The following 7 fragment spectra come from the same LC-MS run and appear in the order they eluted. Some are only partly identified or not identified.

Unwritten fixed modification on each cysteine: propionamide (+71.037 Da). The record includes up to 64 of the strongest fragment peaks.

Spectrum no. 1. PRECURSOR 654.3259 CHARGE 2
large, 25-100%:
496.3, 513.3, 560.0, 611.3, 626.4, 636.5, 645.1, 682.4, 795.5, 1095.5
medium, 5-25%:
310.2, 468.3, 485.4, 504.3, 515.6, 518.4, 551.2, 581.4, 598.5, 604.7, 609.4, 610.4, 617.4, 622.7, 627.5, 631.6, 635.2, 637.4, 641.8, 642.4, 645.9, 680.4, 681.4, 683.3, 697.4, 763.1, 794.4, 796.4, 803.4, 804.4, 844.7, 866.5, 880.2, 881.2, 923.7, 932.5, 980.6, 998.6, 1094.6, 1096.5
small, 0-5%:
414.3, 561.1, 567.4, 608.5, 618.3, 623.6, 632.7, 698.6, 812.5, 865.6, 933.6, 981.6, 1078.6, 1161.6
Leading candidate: VLDNAIAN(deam)GEYK
Reliability: 0.95
Could also be: nothing close
Share of listed intensity explained: 64%; Bond coverage: 9 of 11
Annotation:
mz,ion
682.4,y6
795.5,y7
611.3,y5
1095.5,y10
645.1,parent-H2O++
626.4,b6
513.3,b5
496.3,y4 or b5-NH3
609.4,b6-NH3
680.4,b7-NH3
794.4,b8-H2O
866.5,y8
980.6,y9
610.4,b6-NH3 M+1
697.4,b7
683.3,y6 M+1
796.4,y7 M+1
1096.5,y10 M+1
627.5,b6 M+1
998.6,b10
598.5,a6
485.4,a5
698.6,b7 M+1
1161.6,b11
608.5,b6-H2O
812.5,b8
414.3,a4
1078.6,y10-NH3

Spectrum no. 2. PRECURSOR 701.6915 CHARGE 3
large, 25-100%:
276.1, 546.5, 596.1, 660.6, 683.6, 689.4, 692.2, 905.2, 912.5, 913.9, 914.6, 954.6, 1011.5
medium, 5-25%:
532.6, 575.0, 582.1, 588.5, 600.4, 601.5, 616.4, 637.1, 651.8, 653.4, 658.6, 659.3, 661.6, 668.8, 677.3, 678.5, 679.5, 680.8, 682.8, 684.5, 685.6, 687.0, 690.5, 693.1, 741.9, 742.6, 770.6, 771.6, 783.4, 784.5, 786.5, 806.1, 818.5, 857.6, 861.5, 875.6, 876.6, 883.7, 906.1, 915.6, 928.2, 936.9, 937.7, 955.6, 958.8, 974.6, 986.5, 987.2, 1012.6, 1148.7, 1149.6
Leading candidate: ERGVTINIAHVEYQTDTR with an M+1 precursor
Reliability: 0.99
Could also be: nothing close
Share of listed intensity explained: 42%; Bond coverage: 10 of 17
Annotation:
mz,ion
913.9,b16++
954.6,b9
546.5,b10++
912.5,y7
905.2,b16-H2O++
596.1,b11++
1011.5,y8
276.1,y2
660.6,b12++
575.0,y9++
955.6,b9 M+1
783.4,y6
1012.6,y8 M+1
806.1,b14++
770.6,b7
883.7,b8
1148.7,y9
741.9,b13++
987.2,y17++
784.5,y6 M+1
1149.6,y9 M+1
771.6,b7 M+1

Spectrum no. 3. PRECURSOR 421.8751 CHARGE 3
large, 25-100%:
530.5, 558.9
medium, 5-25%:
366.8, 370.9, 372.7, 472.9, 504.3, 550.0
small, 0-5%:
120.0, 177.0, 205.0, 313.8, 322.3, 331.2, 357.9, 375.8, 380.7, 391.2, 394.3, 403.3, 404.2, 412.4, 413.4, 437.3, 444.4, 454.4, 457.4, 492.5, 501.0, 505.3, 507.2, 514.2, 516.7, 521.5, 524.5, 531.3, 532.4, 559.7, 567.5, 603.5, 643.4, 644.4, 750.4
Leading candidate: FGN(deam)GHFVLSER
Reliability: 0.98
Could also be: nothing close
Share of listed intensity explained: 76%; Bond coverage: 7 of 10
Annotation:
mz,ion
558.9,y10++
530.5,y9++
504.3,y4
550.0,y10-H2O++
472.9,y8++
205.0,b2
331.2,b6++
391.2,y3
380.7,b7++
603.5,y5
375.8,y6++
514.2,b5
177.0,a2
750.4,y6
505.3,y4 M+1

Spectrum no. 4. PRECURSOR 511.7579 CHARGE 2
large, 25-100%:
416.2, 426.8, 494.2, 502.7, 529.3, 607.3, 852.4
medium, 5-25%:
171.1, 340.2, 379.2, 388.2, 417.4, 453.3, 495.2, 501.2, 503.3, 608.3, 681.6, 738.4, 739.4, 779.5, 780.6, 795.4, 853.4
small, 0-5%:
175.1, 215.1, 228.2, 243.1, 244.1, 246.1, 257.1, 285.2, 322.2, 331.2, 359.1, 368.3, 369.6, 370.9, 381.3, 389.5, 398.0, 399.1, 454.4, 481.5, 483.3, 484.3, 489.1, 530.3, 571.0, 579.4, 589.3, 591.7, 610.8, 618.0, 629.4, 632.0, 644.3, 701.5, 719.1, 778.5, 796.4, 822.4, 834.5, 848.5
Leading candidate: GLGGMLN(deam)GFR
Reliability: 0.99
Could also be: nothing close
Share of listed intensity explained: 80%; Bond coverage: 9 of 9
Annotation:
mz,ion
494.2,y4
607.3,y5
852.4,y8
502.7,parent-H2O++
416.2,b5
426.8,y8++
529.3,b6
853.4,y8 M+1
795.4,y7
738.4,y6
608.3,y5 M+1
388.2,a5
495.2,y4 M+1
171.1,b2
379.2,y3
417.4,b5 M+1
739.4,y6 M+1
644.3,b7
530.3,b6 M+1
322.2,y2
483.3,y9++
796.4,y7 M+1
228.2,b3
285.2,b4
848.5,b9
257.1,a4
589.3,y5-H2O
175.1,y1

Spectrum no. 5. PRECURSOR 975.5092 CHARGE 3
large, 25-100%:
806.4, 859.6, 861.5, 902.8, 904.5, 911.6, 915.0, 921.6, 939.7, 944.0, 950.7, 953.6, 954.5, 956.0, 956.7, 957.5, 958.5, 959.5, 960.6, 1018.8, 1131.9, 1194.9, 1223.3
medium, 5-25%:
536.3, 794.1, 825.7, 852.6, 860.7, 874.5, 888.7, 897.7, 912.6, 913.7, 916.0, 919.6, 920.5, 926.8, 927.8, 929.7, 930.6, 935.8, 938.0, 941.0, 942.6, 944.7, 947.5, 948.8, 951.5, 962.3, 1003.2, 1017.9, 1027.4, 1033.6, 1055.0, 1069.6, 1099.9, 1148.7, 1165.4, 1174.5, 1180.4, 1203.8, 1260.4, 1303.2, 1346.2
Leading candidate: YDTCAVEAAAVVAESAVAIVLAQAFLEK with an M+1 precursor
Reliability: 0.85
Could also be: nothing close
Share of listed intensity explained: 20%; Bond coverage: 8 of 27
Annotation:
mz,ion
1018.8,y9
953.6,b19++
1131.9,y10
806.4,y7
1194.9,b24++
861.5,b17++
1165.4,b11
929.7,y18++
919.6,y8
1003.2,b20++
944.7,b19-H2O++
536.3,y4 or b4-H2O

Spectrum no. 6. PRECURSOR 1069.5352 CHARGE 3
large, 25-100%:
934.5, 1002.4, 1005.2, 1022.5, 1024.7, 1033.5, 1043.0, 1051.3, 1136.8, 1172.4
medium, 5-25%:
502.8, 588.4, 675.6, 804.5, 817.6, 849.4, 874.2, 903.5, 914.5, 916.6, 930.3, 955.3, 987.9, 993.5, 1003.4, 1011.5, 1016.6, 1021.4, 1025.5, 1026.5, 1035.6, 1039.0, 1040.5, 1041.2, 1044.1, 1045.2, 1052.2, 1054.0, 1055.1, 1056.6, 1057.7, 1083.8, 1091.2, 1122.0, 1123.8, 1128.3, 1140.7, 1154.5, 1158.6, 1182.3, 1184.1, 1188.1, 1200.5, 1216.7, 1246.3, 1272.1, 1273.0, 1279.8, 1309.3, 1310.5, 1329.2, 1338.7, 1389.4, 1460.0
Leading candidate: DEAFLSSLAPN(deam)YGGNLDIIGGVVVESGDGALR
Reliability: 0.30
Could also be: DEAFLSSLAPNYGGN(deam)LDIIGGVVVESGDGALR (confidence 0.30); DEAFLSSLAPNYGGNLDIIGGVVVESGDGALR with an M+1 precursor (confidence 0.15)
Annotation under the best match:
mz,ion
1136.8,y23++
1172.4,y24++
1002.4,y10
934.5,b9
588.4,y6
1273.0,y26++
1338.7,b27++ or a13
804.5,y8
1003.4,y10 M+1
1158.6,y12
903.5,y9

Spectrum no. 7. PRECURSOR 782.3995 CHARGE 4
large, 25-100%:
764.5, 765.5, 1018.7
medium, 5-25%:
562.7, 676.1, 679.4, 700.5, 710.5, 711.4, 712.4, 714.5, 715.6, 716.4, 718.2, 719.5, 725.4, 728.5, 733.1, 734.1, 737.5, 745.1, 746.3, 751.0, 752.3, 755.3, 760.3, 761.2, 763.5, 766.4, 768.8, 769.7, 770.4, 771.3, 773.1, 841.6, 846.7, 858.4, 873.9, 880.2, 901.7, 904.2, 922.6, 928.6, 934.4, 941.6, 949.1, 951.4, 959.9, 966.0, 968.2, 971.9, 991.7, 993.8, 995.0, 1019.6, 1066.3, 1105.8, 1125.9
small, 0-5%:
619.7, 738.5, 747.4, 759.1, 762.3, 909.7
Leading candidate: VLLYGTASADVTQ(deam)DIIDLLNNQYKQDSK
Reliability: 0.45
Could also be: VLLYGTASADVTQDIIDLLN(deam)NQYKQDSK (confidence 0.15); VLLYGTASADVTQDIIDLLNN(deam)QYKQDSK (confidence 0.15); VLLYGTASADVTQDIIDLLNNQYKQ(deam)DSK (confidence 0.10)
Same sequence; the site is what is uncertain.
Annotation under the best match:
mz,ion
1018.7,y17++
904.2,y15++
1125.9,y19++
846.7,y14++
991.7,b10
676.1,y11++

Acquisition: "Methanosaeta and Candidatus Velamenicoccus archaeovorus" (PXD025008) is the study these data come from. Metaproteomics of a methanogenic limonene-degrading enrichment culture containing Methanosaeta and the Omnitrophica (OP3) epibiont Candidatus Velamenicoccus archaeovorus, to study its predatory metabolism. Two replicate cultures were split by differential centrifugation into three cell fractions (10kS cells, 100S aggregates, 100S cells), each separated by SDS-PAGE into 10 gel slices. Sample conditions: run type: fraction series; organism: Methanosaeta and Candidatus Velamenicoccus archaeovorus (enrichment culture); material: cells; medium: methanogenic medium with limonene as carbon source; fraction: gel slice 10. Proteins were proteolysed with trypsin. MS2 spectra: CID, acquired on LTQ Orbitrap Velos. The fragment scans are low resolution (about ±0.5 m/z).